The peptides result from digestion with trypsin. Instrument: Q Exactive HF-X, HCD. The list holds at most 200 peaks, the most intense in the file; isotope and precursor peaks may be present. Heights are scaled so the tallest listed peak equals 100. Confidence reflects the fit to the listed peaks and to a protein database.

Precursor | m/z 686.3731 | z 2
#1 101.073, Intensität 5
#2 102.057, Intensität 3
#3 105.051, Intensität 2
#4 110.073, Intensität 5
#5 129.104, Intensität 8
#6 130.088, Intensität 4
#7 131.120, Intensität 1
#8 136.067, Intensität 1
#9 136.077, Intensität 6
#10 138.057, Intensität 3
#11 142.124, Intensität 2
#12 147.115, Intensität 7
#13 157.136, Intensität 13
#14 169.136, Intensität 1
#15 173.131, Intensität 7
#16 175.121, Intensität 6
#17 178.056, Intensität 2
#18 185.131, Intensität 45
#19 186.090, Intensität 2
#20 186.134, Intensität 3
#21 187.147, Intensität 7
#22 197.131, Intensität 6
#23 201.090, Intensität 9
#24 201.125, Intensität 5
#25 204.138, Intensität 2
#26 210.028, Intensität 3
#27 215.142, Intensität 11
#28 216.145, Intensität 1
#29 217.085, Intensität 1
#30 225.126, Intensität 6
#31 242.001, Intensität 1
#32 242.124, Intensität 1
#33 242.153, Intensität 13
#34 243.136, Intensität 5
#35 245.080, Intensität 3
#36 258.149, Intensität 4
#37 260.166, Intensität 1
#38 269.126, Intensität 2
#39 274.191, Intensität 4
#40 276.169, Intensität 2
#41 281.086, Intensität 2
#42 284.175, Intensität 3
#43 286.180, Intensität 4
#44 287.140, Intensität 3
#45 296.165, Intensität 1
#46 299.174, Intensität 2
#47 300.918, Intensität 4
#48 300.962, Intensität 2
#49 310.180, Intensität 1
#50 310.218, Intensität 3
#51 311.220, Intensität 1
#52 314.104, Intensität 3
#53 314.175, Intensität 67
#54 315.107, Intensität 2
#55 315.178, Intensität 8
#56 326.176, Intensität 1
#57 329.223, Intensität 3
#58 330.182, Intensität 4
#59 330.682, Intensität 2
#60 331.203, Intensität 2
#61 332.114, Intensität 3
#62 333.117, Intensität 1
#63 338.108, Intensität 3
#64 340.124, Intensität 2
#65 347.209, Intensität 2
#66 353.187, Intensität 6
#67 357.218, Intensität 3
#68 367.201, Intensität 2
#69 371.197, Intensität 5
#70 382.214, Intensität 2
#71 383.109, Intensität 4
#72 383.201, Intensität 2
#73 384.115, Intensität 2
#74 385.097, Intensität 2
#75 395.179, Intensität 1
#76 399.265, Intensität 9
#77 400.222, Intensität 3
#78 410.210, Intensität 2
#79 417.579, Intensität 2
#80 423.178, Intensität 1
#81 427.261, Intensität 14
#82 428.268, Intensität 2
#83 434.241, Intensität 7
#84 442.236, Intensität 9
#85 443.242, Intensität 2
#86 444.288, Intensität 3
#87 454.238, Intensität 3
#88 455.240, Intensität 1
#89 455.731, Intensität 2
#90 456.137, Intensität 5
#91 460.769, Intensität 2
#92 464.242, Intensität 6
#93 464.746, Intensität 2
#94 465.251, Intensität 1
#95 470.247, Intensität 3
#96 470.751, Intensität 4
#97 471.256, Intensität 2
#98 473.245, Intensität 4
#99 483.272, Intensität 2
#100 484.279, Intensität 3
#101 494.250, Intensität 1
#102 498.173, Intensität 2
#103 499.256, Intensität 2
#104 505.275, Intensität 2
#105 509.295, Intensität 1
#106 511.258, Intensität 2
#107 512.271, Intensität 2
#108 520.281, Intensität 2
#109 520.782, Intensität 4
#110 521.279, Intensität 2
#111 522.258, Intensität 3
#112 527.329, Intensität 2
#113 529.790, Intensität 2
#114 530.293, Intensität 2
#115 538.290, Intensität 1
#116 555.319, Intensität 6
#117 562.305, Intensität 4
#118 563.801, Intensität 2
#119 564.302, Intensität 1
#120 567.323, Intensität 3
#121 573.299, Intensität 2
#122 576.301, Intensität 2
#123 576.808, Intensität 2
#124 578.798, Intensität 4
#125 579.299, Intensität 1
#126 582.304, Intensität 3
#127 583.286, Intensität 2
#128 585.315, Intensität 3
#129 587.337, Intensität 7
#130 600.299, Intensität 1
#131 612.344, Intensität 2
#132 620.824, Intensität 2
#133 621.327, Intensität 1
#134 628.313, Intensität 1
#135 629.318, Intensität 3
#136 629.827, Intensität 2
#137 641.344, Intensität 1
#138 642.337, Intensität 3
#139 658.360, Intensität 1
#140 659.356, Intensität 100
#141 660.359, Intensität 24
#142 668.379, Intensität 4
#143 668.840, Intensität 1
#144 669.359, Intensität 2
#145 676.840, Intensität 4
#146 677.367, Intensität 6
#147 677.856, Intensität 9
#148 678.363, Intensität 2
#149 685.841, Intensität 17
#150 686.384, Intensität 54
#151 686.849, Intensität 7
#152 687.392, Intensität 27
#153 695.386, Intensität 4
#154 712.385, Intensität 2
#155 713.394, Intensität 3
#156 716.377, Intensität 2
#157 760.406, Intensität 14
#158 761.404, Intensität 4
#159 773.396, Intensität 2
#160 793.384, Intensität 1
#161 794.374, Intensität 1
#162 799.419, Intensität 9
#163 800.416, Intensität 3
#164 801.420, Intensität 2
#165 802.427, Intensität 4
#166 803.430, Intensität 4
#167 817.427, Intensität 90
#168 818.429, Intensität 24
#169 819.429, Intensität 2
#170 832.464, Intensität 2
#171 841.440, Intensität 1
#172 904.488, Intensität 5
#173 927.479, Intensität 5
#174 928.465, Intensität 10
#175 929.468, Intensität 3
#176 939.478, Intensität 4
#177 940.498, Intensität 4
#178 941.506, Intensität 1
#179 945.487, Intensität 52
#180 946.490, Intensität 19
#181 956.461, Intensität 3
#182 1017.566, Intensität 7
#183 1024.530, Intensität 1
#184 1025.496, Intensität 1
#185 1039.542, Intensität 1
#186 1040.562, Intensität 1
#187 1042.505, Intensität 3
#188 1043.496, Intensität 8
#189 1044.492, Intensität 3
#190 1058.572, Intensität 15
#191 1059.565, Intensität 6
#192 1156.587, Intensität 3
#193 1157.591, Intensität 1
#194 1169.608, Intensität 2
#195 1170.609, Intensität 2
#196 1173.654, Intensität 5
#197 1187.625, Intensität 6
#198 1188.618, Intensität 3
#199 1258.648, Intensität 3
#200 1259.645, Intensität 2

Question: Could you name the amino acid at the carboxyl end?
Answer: Arginine, written R.

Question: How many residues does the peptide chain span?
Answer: Residue count: 14.

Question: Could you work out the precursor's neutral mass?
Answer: 1370.732 Da = 2 × (m/z − 1.00728).

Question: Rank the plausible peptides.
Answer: IAELQGTPGASATR
Est. probability: 0.99

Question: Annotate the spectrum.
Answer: y7 (659.356); y9 (817.427); b3 (314.175); y10 (945.487); b2 (185.131); y9 iso1 (818.429); y7 iso1 (660.359); y10 iso1 (946.490); y11 (1058.572); b4 (427.261); y8 (760.406); a2 (157.136); internal LQ (242.153); internal EL-CO (215.142); y10-NH3 (928.465); internal AE (201.090); internal AELQ (442.236); y9-H2O (799.419); a4 (399.265); prec-NH3²⁺ (677.856); b3 iso1 (315.178); y4 (434.241); prec-H2O²⁺ (677.367); y10-H2O²⁺ (464.242); b5 (555.319); internal ELQ-H2O (353.187); y12 (1187.625); y1 (175.121); internal EL-H2O (225.126); y10-H2O (927.479); imm Q (101.073); internal EL (243.136); internal ELQ (371.197); y7²⁺ (330.182); y6 (562.305); y11-H2O²⁺ (520.782); a3 (286.180); y10²⁺ (473.245); b7-H2O (695.386); y8 iso1 (761.404); b7 (713.394); y10-NH3 iso1 (929.468); internal QGT (287.140); imm E (102.057); internal LQGT (400.222); y13 (1258.648); b2 iso1 (186.134); y9-H2O iso1 (800.416); prec-NH3²⁺ iso1 (678.363); y11²⁺ (529.790); y13-H2O²⁺ (620.824); y12-H2O iso1 (1170.609); y13²⁺ (629.827); y3 (347.209); b4 iso1 (428.268); y5 (505.275); internal AELQ iso1 (443.242); y2 (276.169); b6 (612.344); y9-H2O iso2 (801.420); y9 iso2 (819.429); y7²⁺ iso1 (330.682); internal QGT-H2O (269.126); y10-H2O²⁺ iso1 (464.746); internal LQG (299.174); y11²⁺ iso1 (530.293); y12-H2O (1169.608); a5 (527.329); internal QG (186.090); y13 iso1 (1259.645); y7-H2O (641.344); b3-H2O (296.165); y13-H2O²⁺ iso1 (621.327); y11-H2O (1040.562); b5-NH3 (538.290); internal EL-CO iso1 (216.145); y10-H2O²⁺ iso2 (465.251)

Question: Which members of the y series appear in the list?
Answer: y1, y2, y3, y4, y5, y6, y7, y8, y9, y10, y11, y12 and y13.

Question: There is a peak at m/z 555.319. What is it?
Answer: Ion b5 is the peak at m/z 555.319: the first 5 residues (IAELQ), charge 1+.

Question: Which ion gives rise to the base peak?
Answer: The signal at m/z 659.356 corresponds to y7, namely the last 7 residues (PGASATR), charge 1+.

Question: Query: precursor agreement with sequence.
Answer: The computed m/z is 686.3650; the error is therefore +11.8 ppm.